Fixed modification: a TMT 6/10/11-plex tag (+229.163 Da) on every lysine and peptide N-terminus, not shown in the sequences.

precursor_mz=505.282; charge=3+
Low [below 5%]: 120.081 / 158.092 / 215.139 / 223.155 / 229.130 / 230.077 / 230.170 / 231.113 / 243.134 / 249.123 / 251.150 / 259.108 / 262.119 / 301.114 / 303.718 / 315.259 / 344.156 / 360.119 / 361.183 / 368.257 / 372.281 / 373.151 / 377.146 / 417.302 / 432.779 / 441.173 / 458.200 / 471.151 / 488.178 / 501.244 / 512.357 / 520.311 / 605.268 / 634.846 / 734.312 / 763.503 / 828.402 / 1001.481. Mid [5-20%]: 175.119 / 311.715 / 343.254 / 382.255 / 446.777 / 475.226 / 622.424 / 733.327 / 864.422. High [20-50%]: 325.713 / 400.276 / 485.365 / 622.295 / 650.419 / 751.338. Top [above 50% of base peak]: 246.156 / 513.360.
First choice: LGLHLEFNDAR
How sure: near certain, 99%
Modified residues: only the fixed ones; Formula: C65[13C]4H109N18[15N]O19; Matched intensity: 93%; Bonds covered: 10 of 10
Ion assignments: 175.119 [y1+], 246.156 [y2+], 361.183 [y3+], 475.226 [y4+], 622.295 [y5+], 751.338 [y6+], 864.422 [y7+], 1001.481 [y8+], 501.244 [y8++], 343.254 [b1+], 400.276 [b2+], 513.360 [b3+], 650.419 [b4+], 325.713 [b4++], 763.503 [b5+], 382.255 [b5++], 446.777 [b6++], 520.311 [b7++], 634.846 [b9++], 158.092 [y1-NH3+], 229.130 [y2-NH3+], 344.156 [y3-NH3+], 458.200 [y4-NH3+], 605.268 [y5-NH3+], 733.327 [y6-H2O+], 734.312 [y6-NH3+], 315.259 [a1+], 372.281 [a2+], 485.365 [a3+], 622.424 [a4+], 215.139 [int(LE-CO)], 223.155 [int(LH-CO)], 230.077 [int(ND)], 243.134 [int(LE)], 251.150 [int(LH)], 262.119 [int(FN)], 301.114 [int(NDA)], 377.146 [int(FND)], 120.081 [immonium F], 230.170 [intact tag]

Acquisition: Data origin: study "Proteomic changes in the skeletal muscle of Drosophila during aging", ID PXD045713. Sample species: Drosophila melanogaster. Recorded for this sample: run type: fraction series; strain: w1118; material: thorax (skeletal muscle), male; mixed conditions: age 1 week and 8 weeks; fraction: 1. Proteins were digested with trypsin. Fragmentation by HCD; spectra measured on Orbitrap Fusion.